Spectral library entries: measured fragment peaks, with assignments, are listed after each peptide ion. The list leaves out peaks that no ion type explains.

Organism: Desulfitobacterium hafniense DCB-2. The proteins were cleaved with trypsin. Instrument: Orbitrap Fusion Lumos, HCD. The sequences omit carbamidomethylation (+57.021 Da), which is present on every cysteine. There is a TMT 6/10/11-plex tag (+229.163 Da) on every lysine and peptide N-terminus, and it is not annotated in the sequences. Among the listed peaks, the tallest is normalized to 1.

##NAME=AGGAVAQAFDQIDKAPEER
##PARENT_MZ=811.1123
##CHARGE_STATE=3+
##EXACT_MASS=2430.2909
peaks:
120.082|0.14 (immonium F)
158.094|0.06 (y1-NH3)
175.121|0.50 (y1)
186.090|0.07 (int GGA)
199.110|0.04 (int PE-CO)
200.105|0.17 (int AQ)
227.105|0.09 (int PE)
230.173|1.00 (whole tag)
244.096|0.04 (int DQ)
263.106|0.05 (int FD)
271.144|0.05 (int AQA)
273.216|0.18 (a1)
287.139|0.06 (y2-NH3)
301.211|0.20 (b1)
304.165|0.62 (y2)
356.150|0.06 (int PEE)
358.234|0.10 (b2)
387.261|0.04 (a3)
415.256|0.22 (b3)
429.309|0.10 (int KA)
458.299|0.26 (a4)
479.786|0.44 (y6²⁺)
486.294|0.78 (b4)
513.237|0.13 (y4-NH3)
530.264|0.31 (y4)
537.300|0.04 (y7²⁺)
544.337|0.05 (int DKA)
557.369|0.19 (a5)
585.364|0.76 (b5)
601.302|0.16 (y5)
628.408|0.04 (a6)
649.362|0.08 (y9-NH3²⁺)
655.406|0.07 (int KAPE)
656.402|0.46 (b6)
657.873|0.15 (y9²⁺)
756.465|0.06 (a7)
784.461|0.28 (b7)
855.500|0.15 (b8)
958.564|0.18 (y6)
1073.593|0.08 (y7)
1117.598|0.15 (b10)
1314.737|0.05 (y9)
Posterior probability: 99%

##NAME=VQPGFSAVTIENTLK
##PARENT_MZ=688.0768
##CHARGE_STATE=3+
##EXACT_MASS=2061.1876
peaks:
120.082|0.37 (immonium F)
173.131|0.07 (int VT-CO)
187.146|0.23 (int TI-CO)
201.125|0.12 (int VT)
215.141|0.16 (int TI)
230.172|0.53 (whole tag)
254.153|0.07 (int AVT-H2O)
272.164|0.07 (int AVT)
329.242|0.12 (b1)
376.279|1.00 (y1)
457.302|0.75 (b2)
489.365|0.83 (y2)
590.413|0.23 (y3)
611.377|0.42 (b4)
686.451|0.09 (y4-H2O)
704.458|0.36 (y4)
758.447|0.20 (b5)
815.487|0.14 (y5-H2O)
816.477|0.11 (y5-NH3)
827.469|0.23 (b6-H2O)
833.501|0.38 (y5)
845.479|0.36 (b6)
888.523|0.21 (a7)
916.518|0.71 (b7)
1015.587|0.19 (b8)
1016.589|0.19 (b8 isotope)
1047.636|0.19 (y7)
1098.625|0.30 (b9-H2O)
1116.633|0.17 (b9)
Posterior probability: 99%